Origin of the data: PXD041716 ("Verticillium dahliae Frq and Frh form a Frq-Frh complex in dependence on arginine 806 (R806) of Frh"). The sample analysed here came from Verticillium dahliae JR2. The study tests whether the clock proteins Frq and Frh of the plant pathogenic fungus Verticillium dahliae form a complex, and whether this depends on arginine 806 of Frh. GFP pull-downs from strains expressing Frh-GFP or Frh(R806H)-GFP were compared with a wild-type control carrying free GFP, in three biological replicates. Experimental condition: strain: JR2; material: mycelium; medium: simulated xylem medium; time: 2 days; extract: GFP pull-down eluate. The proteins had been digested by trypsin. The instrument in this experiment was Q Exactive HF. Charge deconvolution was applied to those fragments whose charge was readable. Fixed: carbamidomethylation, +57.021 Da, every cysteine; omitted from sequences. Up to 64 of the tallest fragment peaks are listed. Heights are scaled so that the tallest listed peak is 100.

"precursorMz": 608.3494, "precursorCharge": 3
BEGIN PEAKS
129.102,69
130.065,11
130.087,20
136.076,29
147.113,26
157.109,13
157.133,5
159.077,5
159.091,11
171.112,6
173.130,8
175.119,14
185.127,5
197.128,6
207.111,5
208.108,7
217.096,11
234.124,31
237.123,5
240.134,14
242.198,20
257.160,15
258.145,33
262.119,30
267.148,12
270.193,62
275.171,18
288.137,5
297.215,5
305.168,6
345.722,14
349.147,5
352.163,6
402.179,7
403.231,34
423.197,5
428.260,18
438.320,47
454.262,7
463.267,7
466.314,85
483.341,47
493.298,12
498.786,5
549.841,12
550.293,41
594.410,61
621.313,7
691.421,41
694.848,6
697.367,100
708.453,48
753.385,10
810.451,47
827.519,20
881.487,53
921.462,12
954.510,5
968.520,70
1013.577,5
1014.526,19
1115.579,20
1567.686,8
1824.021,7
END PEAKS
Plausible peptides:
- RIPVKNFSAIFFGAQK, very strong, 99%
PTMs: none
Precursor mass error: +0.5 ppm
Cleavages seen: 12 of 15
From protein: phosphoserine transaminase (BJF96_g5951, A0AA44WHB3)
Neutral mass: 1822.026 Da
Order not shown by the fragments: R1-I2, P3-V4, G13-A14
Fragment matches:
147.113 → y1
275.171 → y2
403.231 → y4
550.293 → y5
697.367 → y6
810.451 → y7
881.487 → y8
968.520 → y9
1115.579 → y10
270.193 → b2
466.314 → b4
594.410 → b5
708.453 → b6
428.260 → b7^2
129.102 → y1-18
130.087 → y1-17
257.160 → y2-18
258.145 → y2-17
175.119 → b3-18^2
691.421 → b6-17
345.722 → b6-18^2
463.267 → b8-17^2
498.786 → b9-17^2
242.198 → a2
438.320 → a4
157.133 → int(AI-28)
159.077 → int(SA)
185.127 → int(AI)
197.128 → int(PV)
234.124 → int(NF-28)
262.119 → int(NF)
352.163 → int(FFG)